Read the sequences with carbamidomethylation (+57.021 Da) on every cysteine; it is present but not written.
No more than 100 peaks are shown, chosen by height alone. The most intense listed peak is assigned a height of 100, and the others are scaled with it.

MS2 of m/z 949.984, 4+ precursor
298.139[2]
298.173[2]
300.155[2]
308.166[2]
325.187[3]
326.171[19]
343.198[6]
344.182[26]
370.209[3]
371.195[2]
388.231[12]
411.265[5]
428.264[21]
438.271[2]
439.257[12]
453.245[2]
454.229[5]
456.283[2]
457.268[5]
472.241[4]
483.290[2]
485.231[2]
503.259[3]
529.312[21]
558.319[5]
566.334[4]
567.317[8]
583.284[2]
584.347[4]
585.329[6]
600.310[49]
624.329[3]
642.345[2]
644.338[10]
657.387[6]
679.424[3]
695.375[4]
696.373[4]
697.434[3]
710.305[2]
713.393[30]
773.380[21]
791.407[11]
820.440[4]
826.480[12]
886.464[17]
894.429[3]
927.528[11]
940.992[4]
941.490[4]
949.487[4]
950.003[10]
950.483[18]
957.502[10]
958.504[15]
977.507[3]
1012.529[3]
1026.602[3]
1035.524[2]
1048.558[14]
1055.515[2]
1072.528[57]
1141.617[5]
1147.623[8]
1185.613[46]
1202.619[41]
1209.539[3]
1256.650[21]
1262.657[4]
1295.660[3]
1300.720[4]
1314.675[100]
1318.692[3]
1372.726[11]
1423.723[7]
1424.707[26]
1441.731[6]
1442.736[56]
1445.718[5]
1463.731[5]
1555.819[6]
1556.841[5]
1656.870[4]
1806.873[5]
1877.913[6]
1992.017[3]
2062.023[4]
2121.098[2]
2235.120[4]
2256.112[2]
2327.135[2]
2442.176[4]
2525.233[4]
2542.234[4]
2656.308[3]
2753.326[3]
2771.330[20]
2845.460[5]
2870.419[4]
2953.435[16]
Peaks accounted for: 388.231 y4, 503.259 y5, 600.310 y6, 713.393 y7, 826.480 y8, 927.528 y9, 1026.602 y10, 1141.617 y11, 2235.120 y22, 1424.707 y28++, 558.319 b5, 657.387 b6, 820.440 b7, 1048.558 b9, 1147.623 b10, 1262.657 b11, 1463.731 b13, 1806.873 b16, 1877.913 b17, 2062.023 b19, 2256.112 b21, 2327.135 b22, 2442.176 b23, 2656.308 b25, 2771.330 b26, 2870.419 b27, 583.284 y6-NH3, 695.375 y7-H2O, 696.373 y7-NH3, 1202.619 y24-NH3++, 1445.718 b13-H2O, 773.380 b14-NH3++, 2525.233 b24-H2O, 2753.326 b26-H2O, 2953.435 b28-H2O, 326.171 int. LPD, 439.257 int. ILPD
Call: GLHHLVYEVVDNSVDEALAGHADTIDVTILPDGGVR
Chance of being right: 99%
Theoretical neutral mass: 3795.9068 Da
Explained intensity: 38%
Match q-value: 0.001
Protein's organism: Streptomyces rimosus
Stretches of unproven order: G1-L5, N12-S13, D15-E16, L18-A19, G20-H21, T24-I25, G33-R36

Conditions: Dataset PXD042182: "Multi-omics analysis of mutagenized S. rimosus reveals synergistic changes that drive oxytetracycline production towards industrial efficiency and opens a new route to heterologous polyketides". Sampled organism(s): Streptomyces rimosus subsp. rimosus. Experimental condition: material: cells. Cleaved with trypsin. Spectra from Q Exactive HF. Charge deconvolution was applied to those fragments whose charge was readable.